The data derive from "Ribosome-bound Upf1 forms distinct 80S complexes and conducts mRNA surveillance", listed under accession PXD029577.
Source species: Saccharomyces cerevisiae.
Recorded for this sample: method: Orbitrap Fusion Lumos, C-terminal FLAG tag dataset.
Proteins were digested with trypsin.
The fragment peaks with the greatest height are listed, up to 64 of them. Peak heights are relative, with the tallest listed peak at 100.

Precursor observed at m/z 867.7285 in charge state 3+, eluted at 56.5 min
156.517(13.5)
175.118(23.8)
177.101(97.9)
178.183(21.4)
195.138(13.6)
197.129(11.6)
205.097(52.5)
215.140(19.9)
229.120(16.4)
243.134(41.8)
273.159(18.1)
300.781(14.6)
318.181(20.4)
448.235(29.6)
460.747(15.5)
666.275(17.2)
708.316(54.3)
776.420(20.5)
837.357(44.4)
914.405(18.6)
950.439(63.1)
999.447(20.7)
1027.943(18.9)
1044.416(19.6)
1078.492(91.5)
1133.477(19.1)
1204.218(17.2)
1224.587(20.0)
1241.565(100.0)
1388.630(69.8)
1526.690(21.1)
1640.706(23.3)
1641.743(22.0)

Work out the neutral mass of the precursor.
Neutral mass = 3 × (m/z − 1.00728) = 2600.164 Da.

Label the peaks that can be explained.
y1 +R 175.118 | y3 +LC(+57.02) 448.235 | y5 +ME 708.316 | y6 +E 837.357 | y7 +L 950.439 | y8 +Q 1078.492 | y9 +Y 1241.565 | y10 +F 1388.630 | y12 +DH 1640.706 | b2 +GF 205.097 | b3 +L 318.181 | a2 177.101 | LE-CO internal 215.140 | LE internal 243.134

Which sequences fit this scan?
GFLETGNLEDHFYQLEMELC(+57.02)R
Conf.: 99%
Next best: none found